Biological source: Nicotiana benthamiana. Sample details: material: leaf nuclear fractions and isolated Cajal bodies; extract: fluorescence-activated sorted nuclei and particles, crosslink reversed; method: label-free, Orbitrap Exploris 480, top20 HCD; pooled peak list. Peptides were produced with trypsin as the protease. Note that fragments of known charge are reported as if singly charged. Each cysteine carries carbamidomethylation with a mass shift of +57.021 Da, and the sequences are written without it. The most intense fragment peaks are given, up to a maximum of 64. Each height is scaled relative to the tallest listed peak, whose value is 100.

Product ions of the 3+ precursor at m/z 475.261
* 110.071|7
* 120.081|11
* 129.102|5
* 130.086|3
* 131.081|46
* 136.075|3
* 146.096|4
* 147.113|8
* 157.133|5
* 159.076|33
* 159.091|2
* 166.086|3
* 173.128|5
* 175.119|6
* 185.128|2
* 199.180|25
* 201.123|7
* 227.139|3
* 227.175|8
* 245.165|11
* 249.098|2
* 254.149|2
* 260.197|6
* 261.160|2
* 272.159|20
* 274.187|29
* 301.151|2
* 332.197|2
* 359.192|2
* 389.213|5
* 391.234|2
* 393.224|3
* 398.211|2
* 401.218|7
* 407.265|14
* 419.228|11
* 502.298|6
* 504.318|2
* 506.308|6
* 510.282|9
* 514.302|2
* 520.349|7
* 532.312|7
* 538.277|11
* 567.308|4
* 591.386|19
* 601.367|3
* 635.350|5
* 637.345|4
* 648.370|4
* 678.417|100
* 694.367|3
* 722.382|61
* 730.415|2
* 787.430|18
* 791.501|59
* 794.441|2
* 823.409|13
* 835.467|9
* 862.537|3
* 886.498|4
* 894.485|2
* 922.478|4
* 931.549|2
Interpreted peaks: y1+ +R (175.12) | y2+ +V (274.19) | y3+ +D (389.21) | y4+ +I (502.30) | y5+ +V (601.37) | y6+ +E (730.42) | y7+ +G (787.43) | y8+ +V (886.50) | b3+ +(+26.02)-VFQ (401.22) | b4+ +H (538.28) | b5+ +V (637.35) | b6+ +G (694.37) | b7+ +E (823.41) | b8+ +V (922.48) | y10-H2O++ (567.31) | a2+ (245.17) | a4+ (510.28) | a8+ (894.49) | imm(H) (110.07) | imm(F) (120.08)
Likeliest peptide: (+26.02)-VFQHVGEVIDVR (moderate)